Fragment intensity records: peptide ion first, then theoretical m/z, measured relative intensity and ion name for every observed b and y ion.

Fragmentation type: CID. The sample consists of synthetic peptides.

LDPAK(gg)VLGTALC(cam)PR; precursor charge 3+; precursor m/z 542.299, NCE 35
175.119	5	y1
229.118	44	b2
272.172	26	y2
273.147	7	y4²⁺
308.665	3	y5²⁺
320.177	2	b5²⁺
326.171	5	b3
359.189	12	y6²⁺
369.711	16	b6²⁺
387.700	5	y7²⁺
397.208	17	b4
426.253	80	b7²⁺
432.202	59	y3
444.242	5	y8²⁺
454.764	20	b8²⁺
493.776	6	y9²⁺
505.287	35	b9²⁺
545.286	5	y4
597.348	73	b11²⁺
614.845	3	y10²⁺
616.324	24	y5
639.346	12	b5
650.364	2	y11²⁺
677.363	14	b12²⁺
698.890	100	y12²⁺
717.371	15	y6
725.890	2	b13²⁺
738.414	40	b6
756.404	52	y13²⁺
774.393	48	y7
851.499	12	b7
887.477	1	y8
908.520	5	b8
1080.605	2	b10

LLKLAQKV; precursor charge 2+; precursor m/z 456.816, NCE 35
223.142	2	y4²⁺
227.175	44	b2
234.681	3	b4²⁺
246.181	42	y2
270.199	2	b5²⁺
279.684	2	y5²⁺
334.229	8	b6²⁺
343.732	100	y6²⁺
355.270	19	b3
374.240	9	y3
398.276	88	b7²⁺
400.274	97	y7²⁺
445.277	49	y4
468.354	22	b4
539.392	23	b5
558.361	73	y5
667.450	64	b6
686.456	94	y6
795.545	22	b7
799.540	11	y7

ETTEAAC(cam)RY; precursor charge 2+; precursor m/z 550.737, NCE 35
182.081	8	y1
231.098	8	b2
338.182	30	y2
385.169	3	y6²⁺
435.692	44	y7²⁺
460.201	19	b8²⁺
461.188	7	b4
486.216	3	y8²⁺
498.213	86	y3
532.225	84	b5
569.250	100	y4
603.262	6	b6
640.287	66	y5
763.293	4	b7
769.330	15	y6
870.377	15	y7
919.394	7	b8

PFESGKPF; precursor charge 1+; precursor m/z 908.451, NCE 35
374.171	14	b3
391.234	1	y3
448.255	1	y4
461.203	10	b4
518.225	11	b5
535.287	5	y5
646.320	100	b6
664.330	1	y6
743.372	5	b7

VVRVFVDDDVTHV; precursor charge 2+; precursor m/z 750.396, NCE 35
255.145	5	y2
356.193	3	y3
455.261	2	y4
570.288	5	y5
572.803	2	b10²⁺
573.277	1	y10²⁺
601.382	2	b5
623.327	4	b11²⁺
651.328	3	y11²⁺
685.315	10	y6
691.857	100	b12²⁺
700.450	19	b6
800.342	3	y7
815.477	13	b7
930.504	10	b8
1045.531	14	b9
1046.479	7	y9
1144.600	12	b10
1145.547	5	y10
1245.647	16	b11

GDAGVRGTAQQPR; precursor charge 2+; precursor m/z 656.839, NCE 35
570.815	100	y11²⁺
599.326	1	y5
757.395	3	y7
1041.507	2	b11

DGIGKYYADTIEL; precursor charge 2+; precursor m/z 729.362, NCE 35
261.145	8	y2
286.140	3	b3
374.229	5	y3
399.195	7	b7²⁺
471.256	8	b5
475.276	4	y4
492.227	3	b9²⁺
542.751	14	b10²⁺
558.285	4	y9²⁺
586.795	6	y10²⁺
590.303	41	y5
599.293	21	b11²⁺
634.320	19	b6
643.337	6	y11²⁺
661.340	20	y6
663.814	100	b12²⁺
671.848	24	y12²⁺
797.383	17	b7
824.404	5	y7
868.420	17	b8
983.447	15	b9
987.467	4	y8
1084.495	18	b10
1115.562	3	y9
1172.583	7	y10
1197.579	62	b11
1326.621	3	b12

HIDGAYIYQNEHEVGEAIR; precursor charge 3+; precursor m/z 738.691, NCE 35
244.645	1	y4²⁺
251.150	10	b2
359.240	5	y3
366.177	3	b3
455.741	6	y8²⁺
488.283	2	y4
494.236	3	b5
520.262	2	y9²⁺
545.304	12	y5
577.283	2	y10²⁺
588.278	1	b10²⁺
641.313	2	y11²⁺
644.373	13	y6
652.799	2	b11²⁺
657.299	6	b6
721.328	11	b12²⁺
722.844	9	y12²⁺
770.383	10	b7
773.415	12	y7
779.386	7	y13²⁺
785.850	7	b13²⁺
835.384	5	b14²⁺
860.918	11	y14²⁺
863.895	2	b15²⁺
896.437	2	y15²⁺
910.474	11	y8
924.947	23	y16²⁺
928.416	5	b16²⁺
933.446	4	b8
963.935	5	b17²⁺
982.461	100	y17²⁺
1020.477	3	b18²⁺
1039.517	27	y9
1061.505	2	b9
1153.560	6	y10
1175.548	1	b10
1281.618	3	y11
1304.591	4	b11
1444.682	5	y12

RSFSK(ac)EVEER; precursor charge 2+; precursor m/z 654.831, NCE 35
244.140	3	b2
304.162	48	y2
389.198	2	b6²⁺
391.209	3	b3
416.214	2	y6²⁺
433.204	3	y3
459.730	1	y7²⁺
478.241	5	b4
503.254	3	b8²⁺
532.273	34	y4
533.264	6	y8²⁺
567.775	1	b9²⁺
576.780	2	y9²⁺
648.346	13	b5
661.315	4	y5
777.389	47	b6
831.421	6	y6
876.457	28	b7
918.453	6	y7
1005.500	100	b8
1065.521	11	y8
1134.543	67	b9
1152.553	25	y9